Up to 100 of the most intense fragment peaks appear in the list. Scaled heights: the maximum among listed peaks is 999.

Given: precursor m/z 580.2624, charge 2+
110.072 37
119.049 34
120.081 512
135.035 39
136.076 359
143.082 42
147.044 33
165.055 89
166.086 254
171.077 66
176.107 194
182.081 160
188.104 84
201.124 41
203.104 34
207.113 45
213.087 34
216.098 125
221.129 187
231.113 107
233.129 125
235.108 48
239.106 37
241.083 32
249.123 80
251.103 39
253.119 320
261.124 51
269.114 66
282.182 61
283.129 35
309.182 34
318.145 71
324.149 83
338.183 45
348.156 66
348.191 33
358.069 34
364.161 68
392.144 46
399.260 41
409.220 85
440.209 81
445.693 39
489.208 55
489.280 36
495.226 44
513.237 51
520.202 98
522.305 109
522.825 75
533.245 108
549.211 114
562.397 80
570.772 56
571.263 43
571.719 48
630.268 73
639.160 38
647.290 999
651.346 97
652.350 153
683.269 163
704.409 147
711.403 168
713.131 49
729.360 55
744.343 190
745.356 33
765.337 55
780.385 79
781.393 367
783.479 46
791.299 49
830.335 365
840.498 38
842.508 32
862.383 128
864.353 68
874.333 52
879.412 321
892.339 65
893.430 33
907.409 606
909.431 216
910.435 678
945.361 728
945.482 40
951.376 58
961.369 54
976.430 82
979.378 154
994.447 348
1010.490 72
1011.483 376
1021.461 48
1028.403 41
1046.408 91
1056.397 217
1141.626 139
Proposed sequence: FRNDNPYSF
Match probability: 99%
Could also be: none found
Modifications: none
Calculated mass: 1158.5094 Da
Explained intensity: 36%
Cleavages seen: 5 of 8
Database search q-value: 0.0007
Neutral mass: 1158.510 Da
Stretches of unproven order: F1-D4
Assignments: 166.086 y1; 253.119 y2; 513.237 y4; 533.245 b4; 647.290 b5; 324.149 b5++; 744.343 b6; 907.409 b7; 994.447 b8; 235.108 y2-H2O; 495.226 y4-H2O; 630.268 b5-NH3; 364.161 b6-NH3++; 445.693 b7-NH3++; 976.430 b8-H2O; 489.208 b8-NH3++; 879.412 a7; 571.263 prec-H2O++; 348.156 int. PYS; 120.081 immonium F; 136.076 immonium Y
Likely interfering peptide: FTEEELARY, charge 2, m/z 579.28; its peaks: 182.081 y1; 249.123 b2; 338.183 y2; 409.220 y3; 522.305 y4; 651.346 y5; 780.385 y6; 909.431 y7

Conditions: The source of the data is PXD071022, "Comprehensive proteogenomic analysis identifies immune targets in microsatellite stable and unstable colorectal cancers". The material is from Homo sapiens. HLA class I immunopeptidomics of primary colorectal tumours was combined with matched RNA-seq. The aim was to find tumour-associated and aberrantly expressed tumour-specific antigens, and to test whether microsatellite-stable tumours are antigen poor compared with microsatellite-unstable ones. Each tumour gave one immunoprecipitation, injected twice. Recorded for this sample: material: primary tumor tissue (colon); clinical group: colorectal adenocarcinoma; extract: HLA class I peptides (W6/32 immunoprecipitation). Digestion protocol: none (no protease). Spectrometer: Orbitrap Ascend.